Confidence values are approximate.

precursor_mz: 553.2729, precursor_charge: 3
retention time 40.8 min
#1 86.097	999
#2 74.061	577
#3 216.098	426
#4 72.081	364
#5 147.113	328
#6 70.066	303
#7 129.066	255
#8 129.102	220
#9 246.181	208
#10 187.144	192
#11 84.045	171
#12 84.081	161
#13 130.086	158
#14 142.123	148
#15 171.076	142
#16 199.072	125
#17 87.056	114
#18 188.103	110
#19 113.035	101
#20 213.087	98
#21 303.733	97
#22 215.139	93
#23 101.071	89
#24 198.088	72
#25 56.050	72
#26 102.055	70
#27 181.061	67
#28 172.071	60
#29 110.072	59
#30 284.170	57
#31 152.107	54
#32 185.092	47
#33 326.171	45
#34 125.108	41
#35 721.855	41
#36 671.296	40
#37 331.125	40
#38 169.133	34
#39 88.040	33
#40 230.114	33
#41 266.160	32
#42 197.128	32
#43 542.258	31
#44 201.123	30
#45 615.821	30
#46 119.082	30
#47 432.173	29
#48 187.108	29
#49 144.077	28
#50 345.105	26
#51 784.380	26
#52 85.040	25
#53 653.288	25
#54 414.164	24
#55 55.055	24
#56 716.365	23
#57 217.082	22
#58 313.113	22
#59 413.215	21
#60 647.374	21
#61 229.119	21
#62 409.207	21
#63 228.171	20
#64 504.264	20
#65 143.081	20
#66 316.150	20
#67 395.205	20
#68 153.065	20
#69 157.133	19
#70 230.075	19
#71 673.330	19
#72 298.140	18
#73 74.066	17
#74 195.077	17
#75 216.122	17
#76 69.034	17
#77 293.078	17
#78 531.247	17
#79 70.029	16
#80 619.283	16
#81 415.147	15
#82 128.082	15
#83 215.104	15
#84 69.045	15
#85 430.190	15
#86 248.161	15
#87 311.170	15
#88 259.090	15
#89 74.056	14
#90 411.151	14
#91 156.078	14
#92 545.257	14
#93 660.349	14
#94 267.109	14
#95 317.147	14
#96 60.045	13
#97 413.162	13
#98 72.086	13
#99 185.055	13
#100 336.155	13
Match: TNPDLLNRDDEEVK - confident, 99%
Elemental formula: C68H112N20O28; Calculated mass: 1656.7955 Da; Mass error: +0.8 ppm; Bond coverage: 7 of 13; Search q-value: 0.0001; Organism: Fructobacillus tropaeoli; Observed mass: 1656.797 Da
Annotation: imm(P) at 70.066 | imm(V) at 72.081 | y1++ at 74.061 | imm(E-H2O) at 84.045 | imm(K-NH3) at 84.081 | imm(L/I) at 86.097 | imm(N) at 87.056 | imm(D) at 88.040 | imm(E) at 102.055 | y1-H2O at 129.102 | y1-NH3 at 130.086 | y1 at 147.113 | PD-CO internal at 185.092 | a2 at 188.103 | b2-H2O at 198.088 | b2-NH3 at 199.072 | DL-CO internal at 201.123 | PD internal at 213.087 | b2 at 216.098 | y2-H2O at 228.171 | DL internal at 229.119 | y2 at 246.181 | EE internal at 259.090 | PDL internal at 326.171 | b4-NH3 at 411.151 | y4 at 504.264 | y10++ at 615.821 | y5 at 619.283 | y11++ at 673.330 | y12++ at 721.855

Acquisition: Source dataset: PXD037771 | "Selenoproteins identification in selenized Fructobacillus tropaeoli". Sample organism: Fructobacillus tropaeoli. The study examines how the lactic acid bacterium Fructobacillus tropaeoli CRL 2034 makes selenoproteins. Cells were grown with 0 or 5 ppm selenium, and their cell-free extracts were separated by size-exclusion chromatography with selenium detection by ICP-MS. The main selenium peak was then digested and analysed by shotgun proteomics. Sample conditions: strain: CRL 2034; material: cell-free extract; medium: MRSf; time: 24 h growth; extract: size-exclusion chromatography selenium peak fraction, trypsin digest. Digestion was done with trypsin. Instrument used: Q Exactive HF. Fragmentation used: HCD.